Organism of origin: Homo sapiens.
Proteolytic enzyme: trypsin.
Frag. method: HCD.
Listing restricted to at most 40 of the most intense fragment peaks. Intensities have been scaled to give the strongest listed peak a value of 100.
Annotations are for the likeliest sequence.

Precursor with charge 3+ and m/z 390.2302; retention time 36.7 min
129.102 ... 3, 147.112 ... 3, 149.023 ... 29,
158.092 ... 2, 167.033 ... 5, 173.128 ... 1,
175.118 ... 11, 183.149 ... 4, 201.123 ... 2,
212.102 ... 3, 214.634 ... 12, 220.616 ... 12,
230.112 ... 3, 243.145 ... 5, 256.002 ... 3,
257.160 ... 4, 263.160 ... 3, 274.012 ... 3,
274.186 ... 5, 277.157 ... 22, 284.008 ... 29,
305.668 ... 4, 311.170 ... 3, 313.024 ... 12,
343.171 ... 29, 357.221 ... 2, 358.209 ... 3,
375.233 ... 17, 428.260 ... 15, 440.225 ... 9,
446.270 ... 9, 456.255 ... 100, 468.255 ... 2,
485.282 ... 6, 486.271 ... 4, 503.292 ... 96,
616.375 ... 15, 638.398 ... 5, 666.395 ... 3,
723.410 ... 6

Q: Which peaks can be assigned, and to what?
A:
175.118: y1 +R
274.186: y2 +V
375.233: y3 +T
446.270: y4 +A
503.292: y5 +G
616.375: y6 +L
357.221: y7++ +P
343.171: b3 +ARD
456.255: b4 +I
277.157: b5++ +P
666.395: b6 +L
723.410: b7 +G
158.092: y1-NH3
257.160: y2-NH3
358.209: y3-NH3
428.260: y4-H2O
214.634: y4-H2O++
485.282: y5-H2O
243.145: y5-H2O++
638.398: a6
173.128: int(TV-CO)
201.123: int(TV)
212.102: int(GAT-H2O)
230.112: int(GAT)

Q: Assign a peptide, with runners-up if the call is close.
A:
#1 ARDIPLGATVR, 99%

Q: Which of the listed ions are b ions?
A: b3, b4, b5, b6 and b7.

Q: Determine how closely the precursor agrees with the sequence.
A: The calculated m/z is 390.2314, so the error is -3.1 ppm.